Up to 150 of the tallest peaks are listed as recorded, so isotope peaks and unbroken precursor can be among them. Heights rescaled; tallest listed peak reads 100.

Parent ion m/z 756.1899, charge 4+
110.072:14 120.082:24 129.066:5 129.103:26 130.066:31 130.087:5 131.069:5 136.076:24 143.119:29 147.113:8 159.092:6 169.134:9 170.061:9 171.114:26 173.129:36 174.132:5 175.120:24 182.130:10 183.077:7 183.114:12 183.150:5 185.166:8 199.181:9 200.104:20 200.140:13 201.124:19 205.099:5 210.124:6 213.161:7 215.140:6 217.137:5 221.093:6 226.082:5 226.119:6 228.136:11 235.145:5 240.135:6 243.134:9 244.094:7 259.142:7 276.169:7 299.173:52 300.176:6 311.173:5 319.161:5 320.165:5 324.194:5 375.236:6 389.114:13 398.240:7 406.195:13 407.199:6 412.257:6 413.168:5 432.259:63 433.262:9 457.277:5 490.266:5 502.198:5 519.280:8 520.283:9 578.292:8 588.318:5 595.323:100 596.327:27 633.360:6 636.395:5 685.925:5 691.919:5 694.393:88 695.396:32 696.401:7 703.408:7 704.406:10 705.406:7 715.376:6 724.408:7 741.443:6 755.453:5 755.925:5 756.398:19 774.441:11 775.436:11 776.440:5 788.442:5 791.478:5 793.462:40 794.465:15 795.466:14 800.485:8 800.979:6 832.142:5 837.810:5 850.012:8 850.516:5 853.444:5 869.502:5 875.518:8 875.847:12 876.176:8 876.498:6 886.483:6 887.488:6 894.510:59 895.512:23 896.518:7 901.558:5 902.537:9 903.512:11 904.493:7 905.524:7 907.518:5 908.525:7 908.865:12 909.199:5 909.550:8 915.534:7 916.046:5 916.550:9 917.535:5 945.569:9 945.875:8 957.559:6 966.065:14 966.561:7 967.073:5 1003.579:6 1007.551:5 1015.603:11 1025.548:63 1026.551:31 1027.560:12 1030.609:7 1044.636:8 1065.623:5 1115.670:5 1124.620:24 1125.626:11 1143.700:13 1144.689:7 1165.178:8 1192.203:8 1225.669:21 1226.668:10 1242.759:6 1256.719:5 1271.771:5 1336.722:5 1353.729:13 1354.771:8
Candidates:
#1 VAQVLEGFITRKVVKQTVMTVVYGVTR, probability 0.99
Mods: none | Mass error: +3.2 ppm | Intensity explained: 60% | Species: Homo sapiens | Measured neutral mass: 3020.730 Da | Order not fixed by the main ion series: V1-A2, E6-K15
Peak assignments: y(1) (175.120), y(2) (276.169), y(3) (375.236), y(4) (432.259), y(5) (595.323), y(6) (694.393), y(7) (793.462), y(8) (894.510), y(9) (1025.548), y(10) (1124.620), y(11) (1225.669), y(12) (1353.729), y(22) 3+ (837.810), y(24) 3+ (908.525), b(2) (171.114), b(3) (299.173), b(4) (398.240), y(2)-NH3 (259.142), y(5)-NH3 (578.292), y(8)-H2O (876.498), a(2) (143.119), int(TV-CO) (173.129), int(TV-H2O) (183.114), int(VL-CO) (185.166), int(AQ) (200.104), int(QV-CO) (200.140), int(TV) (201.124), int(GF) (205.099), int(VL) (213.161), int(IT) (215.140), int(YG) (221.093), int(QV) (228.136), int(LE) (243.134), int(VYG) (320.165), int(AQVL) (412.257), int(VKQT) (457.277), imm F (120.082), imm Y (136.076), int(TV-CO) isotope (174.132), b(3) isotope (300.176), y(4) isotope (433.262), y(5) isotope (596.327), y(6) isotope (695.396), y(6) 2nd isotope (696.401), y(7) isotope (794.465), y(7) 2nd isotope (795.466), y(8) isotope (895.512), y(8) 2nd isotope (896.518), y(24) 3+ isotope (908.865), y(24) 3+ 2nd isotope (909.199), y(9) isotope (1026.551), y(9) 2nd isotope (1027.560), y(10) isotope (1125.626), y(11) isotope (1226.668)

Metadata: Species sampled: Homo sapiens. The proteins underwent trypsin digestion. Which fragmentation method? HCD.